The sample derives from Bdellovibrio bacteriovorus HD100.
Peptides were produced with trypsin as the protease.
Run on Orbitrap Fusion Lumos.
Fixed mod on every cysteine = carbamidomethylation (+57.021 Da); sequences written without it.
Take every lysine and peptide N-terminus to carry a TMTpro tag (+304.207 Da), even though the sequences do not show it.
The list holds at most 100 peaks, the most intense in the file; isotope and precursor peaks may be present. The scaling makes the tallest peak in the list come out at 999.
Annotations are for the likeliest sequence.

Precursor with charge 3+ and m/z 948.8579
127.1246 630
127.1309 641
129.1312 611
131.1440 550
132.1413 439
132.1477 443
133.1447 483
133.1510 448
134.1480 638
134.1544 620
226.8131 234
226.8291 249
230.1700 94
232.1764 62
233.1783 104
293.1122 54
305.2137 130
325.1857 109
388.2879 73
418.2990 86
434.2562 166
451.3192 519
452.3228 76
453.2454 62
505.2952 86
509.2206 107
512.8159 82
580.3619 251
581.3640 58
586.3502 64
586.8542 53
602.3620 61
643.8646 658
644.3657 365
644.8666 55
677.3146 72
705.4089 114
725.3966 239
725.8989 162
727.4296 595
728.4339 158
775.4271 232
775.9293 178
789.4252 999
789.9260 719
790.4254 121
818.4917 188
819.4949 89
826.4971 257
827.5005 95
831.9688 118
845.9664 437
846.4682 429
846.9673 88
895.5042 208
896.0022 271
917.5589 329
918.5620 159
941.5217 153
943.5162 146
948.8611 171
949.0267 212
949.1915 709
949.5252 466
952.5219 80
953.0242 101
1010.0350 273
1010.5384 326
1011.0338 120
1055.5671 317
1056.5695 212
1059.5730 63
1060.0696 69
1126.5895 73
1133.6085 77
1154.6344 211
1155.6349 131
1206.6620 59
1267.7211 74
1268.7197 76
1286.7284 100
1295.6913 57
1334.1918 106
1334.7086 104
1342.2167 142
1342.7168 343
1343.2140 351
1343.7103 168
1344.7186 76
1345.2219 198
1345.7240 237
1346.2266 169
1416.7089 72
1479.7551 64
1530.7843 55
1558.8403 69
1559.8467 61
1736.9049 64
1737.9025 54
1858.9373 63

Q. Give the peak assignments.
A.
451.3192  y1 +K
580.3619  y2 +E
727.4296  y3 +F
826.4971  y4 +V
941.5217  y5 +D
1055.5671  y6 +N
1154.6344  y7 +V
1267.7211  y8 +I
1558.8403  y10 +YQ
434.2562  b1 +E
505.2952  b2 +A
512.8159  b4^2 +SK
586.3502  b5^2 +F
1286.7284  b6 +D
643.8646  b6^2
725.3966  b7^2 +Y
789.4252  b8^2 +Q
845.9664  b9^2 +I
895.5042  b10^2 +V
952.5219  b11^2 +N
1010.0350  b12^2 +D
1059.5730  b13^2 +V
1268.7197  b6-H2O
943.5162  b11-H2O^2
948.8611  parent^3
305.2137  tag ion
127.1246  reporter ion
127.1309  reporter ion
129.1312  reporter ion
131.1440  reporter ion
132.1413  reporter ion
132.1477  reporter ion
133.1447  reporter ion
133.1510  reporter ion
134.1480  reporter ion
134.1544  reporter ion
452.3228  y1 M+1
581.3640  y2 M+1
586.8542  b5^2 M+1
644.3657  b6^2 M+1
644.8666  b6^2 M+2
725.8989  b7^2 M+1
728.4339  y3 M+1
789.9260  b8^2 M+1
790.4254  b8^2 M+2
827.5005  y4 M+1
846.4682  b9^2 M+1
846.9673  b9^2 M+2
896.0022  b10^2 M+1
953.0242  b11^2 M+1
1010.5384  b12^2 M+1
1011.0338  b12^2 M+2
1056.5695  y6 M+1
1060.0696  b13^2 M+1
1155.6349  y7 M+1
1559.8467  y10 M+1

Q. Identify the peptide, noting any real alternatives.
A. EASKFDYQIVNDVFEK
ID confidence: 99%

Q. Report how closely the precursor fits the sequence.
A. Calculated m/z: 948.8582; error: -0.3 ppm.

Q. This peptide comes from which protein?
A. Guanylate kinase (gmk, P60549), residues 156 to 171.

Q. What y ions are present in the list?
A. y1, y2, y3, y4, y5, y6, y7, y8 and y10.

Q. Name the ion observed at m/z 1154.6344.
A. For m/z 1154.6344, the assignment is y7: the last 7 residues (VNDVFEK), charge 1+.